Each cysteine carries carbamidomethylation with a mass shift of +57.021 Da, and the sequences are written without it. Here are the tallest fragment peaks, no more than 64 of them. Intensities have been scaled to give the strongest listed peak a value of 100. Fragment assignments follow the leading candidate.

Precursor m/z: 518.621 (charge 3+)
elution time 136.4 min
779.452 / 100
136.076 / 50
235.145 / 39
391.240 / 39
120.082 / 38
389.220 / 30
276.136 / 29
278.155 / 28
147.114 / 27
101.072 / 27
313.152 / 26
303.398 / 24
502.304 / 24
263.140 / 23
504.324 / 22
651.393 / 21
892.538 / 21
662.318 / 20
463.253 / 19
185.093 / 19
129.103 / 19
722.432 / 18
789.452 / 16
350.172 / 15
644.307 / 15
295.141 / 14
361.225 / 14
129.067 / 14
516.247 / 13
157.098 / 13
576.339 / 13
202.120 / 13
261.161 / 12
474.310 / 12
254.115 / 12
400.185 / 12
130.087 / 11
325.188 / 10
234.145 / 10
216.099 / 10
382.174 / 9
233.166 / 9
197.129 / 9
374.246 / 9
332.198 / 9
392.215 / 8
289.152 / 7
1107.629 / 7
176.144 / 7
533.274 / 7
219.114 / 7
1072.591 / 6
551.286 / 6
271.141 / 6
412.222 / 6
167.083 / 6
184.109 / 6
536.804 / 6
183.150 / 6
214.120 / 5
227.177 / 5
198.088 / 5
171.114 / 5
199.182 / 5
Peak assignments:
  779.45 y7
  136.08 imm(Y)
  235.15 a2
  391.24 y3
  120.08 imm(F)
  389.22 int(IGAF)
  276.14 int(GAF)
  278.16 y2
  147.11 y1
  101.07 imm(Q)
  313.15 int(PSQ)
  263.14 b2
  504.32 y4
  651.39 y5
  892.54 y8
  662.32 b6
  185.09 int(SP)
  129.10 y1-H2O
  722.43 y6
  350.17 b3
  644.31 b6-H2O
  295.14 int(PSQ-H2O)
  129.07 int(GA)
  516.25 b5-H2O
  157.10 int(SP-CO)
  261.16 int(FI)
  400.19 int(SPSQ)
  130.09 y1-NH3
  216.10 int(SQ)
  233.17 int(FI-CO)
  374.25 int(FIL)
  332.20 int(AFI)
  1107.63 y10
  219.11 int(AF)
  167.08 int(SP-H2O)
  227.18 int(IL)
  198.09 int(SQ-H2O)
  171.11 int(IG)
  199.18 int(IL-CO)
Likeliest peptide: VYSPSQIGAFILMK [99%]
Modified residues: none
Chemical formula: C73H116N16O19S
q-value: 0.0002
Protein: Heat shock 70 kDa protein cognate 5 (Hsc70-5, P29845)
Species: Drosophila melanogaster
Precursor neutral mass: 1552.841 Da
Residues the ladder does not order: V1-Y2, S5-Q6

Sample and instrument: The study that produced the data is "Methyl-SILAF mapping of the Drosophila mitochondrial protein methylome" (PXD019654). In terms of species, the sample is from Drosophila melanogaster. Protease for the digest: trypsin. Ions fragmented via HCD.